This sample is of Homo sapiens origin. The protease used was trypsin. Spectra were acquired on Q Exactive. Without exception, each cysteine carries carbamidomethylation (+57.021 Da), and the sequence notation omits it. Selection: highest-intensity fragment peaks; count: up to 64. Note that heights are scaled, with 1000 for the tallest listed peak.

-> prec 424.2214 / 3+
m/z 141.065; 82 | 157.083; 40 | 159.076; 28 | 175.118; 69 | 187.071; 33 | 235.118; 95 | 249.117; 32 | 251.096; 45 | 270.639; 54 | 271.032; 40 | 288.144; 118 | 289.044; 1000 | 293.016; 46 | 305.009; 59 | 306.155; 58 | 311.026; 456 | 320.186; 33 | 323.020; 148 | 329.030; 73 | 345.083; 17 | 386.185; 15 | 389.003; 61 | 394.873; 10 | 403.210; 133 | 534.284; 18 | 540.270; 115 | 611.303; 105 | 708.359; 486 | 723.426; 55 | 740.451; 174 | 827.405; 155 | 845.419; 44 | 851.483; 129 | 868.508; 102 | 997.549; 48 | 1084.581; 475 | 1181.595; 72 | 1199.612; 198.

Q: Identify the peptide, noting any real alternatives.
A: ADSEQPSKRPR
Confidence: 0.99
Close rivals: nothing close

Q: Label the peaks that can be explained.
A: a2 159.076, y1 175.118, b2 187.071, y9-NH3^2+ 534.284, y6-NH3 723.426, y6 740.451, y7-NH3 851.483, y7 868.508, y8 997.549, y9 1084.581, y10-H2O 1181.595, y10 1199.612

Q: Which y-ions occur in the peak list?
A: y1, y6, y7, y8, y9 and y10.

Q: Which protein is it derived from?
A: Deoxynucleoside triphosphate triphosphohydrolase SAMHD1 (SAMHD1, Q9Y3Z3), residues 4 to 14.

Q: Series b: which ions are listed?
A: b2.

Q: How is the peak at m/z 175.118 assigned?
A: The ion y1 accounts for m/z 175.118: the last residue (R), charge 1+.